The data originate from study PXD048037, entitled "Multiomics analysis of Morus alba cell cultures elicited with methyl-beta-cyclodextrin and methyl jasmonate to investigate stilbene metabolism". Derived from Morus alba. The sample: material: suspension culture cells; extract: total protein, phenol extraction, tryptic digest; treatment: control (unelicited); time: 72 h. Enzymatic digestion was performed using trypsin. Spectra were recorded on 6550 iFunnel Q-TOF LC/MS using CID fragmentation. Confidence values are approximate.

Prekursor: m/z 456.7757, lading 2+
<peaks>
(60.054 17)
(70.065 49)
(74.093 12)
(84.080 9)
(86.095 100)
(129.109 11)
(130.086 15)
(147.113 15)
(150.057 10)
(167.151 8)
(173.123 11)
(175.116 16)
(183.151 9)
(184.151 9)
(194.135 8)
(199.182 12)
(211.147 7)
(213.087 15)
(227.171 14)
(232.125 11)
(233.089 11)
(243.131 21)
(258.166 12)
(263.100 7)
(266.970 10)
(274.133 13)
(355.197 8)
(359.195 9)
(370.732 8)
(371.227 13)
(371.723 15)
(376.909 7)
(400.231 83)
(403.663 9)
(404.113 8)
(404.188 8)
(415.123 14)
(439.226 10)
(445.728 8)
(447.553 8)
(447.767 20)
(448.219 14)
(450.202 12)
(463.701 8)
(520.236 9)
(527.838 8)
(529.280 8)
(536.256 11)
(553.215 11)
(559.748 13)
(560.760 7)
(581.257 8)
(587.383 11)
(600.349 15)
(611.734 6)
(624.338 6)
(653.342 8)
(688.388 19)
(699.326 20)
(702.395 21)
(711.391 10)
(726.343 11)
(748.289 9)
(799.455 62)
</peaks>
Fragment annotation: 147.113 y1, 587.383 y5, 702.395 y6, 799.455 y7, 400.231 y7++, 211.147 b2, 130.086 y1-NH3, 183.151 a2, 447.767 precursor-H2O++, 213.087 int(PD), 70.065 imm(P), 84.080 imm(K-NH3), 86.095 imm(L/I)
Top candidate: LPDIEVVK 90%
Molecular formula: C42H73N9O13
Calculated mass: 911.5328 Da
Precursor error: +4.4 ppm
Matched intensity: 43%
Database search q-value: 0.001
Source protein: Basic leucine zipper and W2 domain-containing protein 2 (L484_015141, W9S725)
Residues: 357-364
Residues whose order the peaks leave open: I4-V7